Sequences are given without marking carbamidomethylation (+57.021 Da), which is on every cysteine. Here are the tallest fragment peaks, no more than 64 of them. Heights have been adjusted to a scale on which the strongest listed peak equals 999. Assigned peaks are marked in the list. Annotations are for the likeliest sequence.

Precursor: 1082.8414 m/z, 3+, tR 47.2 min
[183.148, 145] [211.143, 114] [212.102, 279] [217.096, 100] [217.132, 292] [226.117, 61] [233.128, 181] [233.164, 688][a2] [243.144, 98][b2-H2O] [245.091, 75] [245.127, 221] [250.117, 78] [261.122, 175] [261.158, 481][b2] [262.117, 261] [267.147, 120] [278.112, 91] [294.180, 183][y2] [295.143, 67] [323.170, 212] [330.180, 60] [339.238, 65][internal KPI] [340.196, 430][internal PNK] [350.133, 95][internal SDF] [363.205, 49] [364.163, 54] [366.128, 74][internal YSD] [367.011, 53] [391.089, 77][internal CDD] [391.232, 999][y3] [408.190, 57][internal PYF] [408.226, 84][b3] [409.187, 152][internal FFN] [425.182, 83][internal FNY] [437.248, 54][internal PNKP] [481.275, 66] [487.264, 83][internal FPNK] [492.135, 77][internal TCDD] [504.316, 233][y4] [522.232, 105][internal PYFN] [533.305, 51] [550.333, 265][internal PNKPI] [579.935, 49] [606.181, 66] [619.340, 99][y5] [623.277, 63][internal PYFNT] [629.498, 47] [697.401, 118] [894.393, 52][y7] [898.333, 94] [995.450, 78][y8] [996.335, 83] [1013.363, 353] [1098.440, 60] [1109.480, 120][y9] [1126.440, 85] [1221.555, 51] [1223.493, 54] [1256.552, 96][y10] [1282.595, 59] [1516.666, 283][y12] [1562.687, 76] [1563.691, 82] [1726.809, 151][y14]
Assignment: IFFNYSDFFPNKPIPYFNTCDDIPFK
Confidence: high
Mods: only the fixed ones
Molecular formula: C158H212N32O41S
Precursor mass error: -5.7 ppm
Matched intensity: 57%
Cleavages seen: 12 of 25
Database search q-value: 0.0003
Order not shown by the fragments: I1-F2, N4-K12, P13-I14, P15-Y16, C20-D21, F25-K26

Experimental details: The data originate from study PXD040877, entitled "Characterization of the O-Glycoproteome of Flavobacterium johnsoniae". The sample is from Flavobacterium johnsoniae UW101. Protease used: trypsin. Acquisition was done on Orbitrap Fusion Lumos.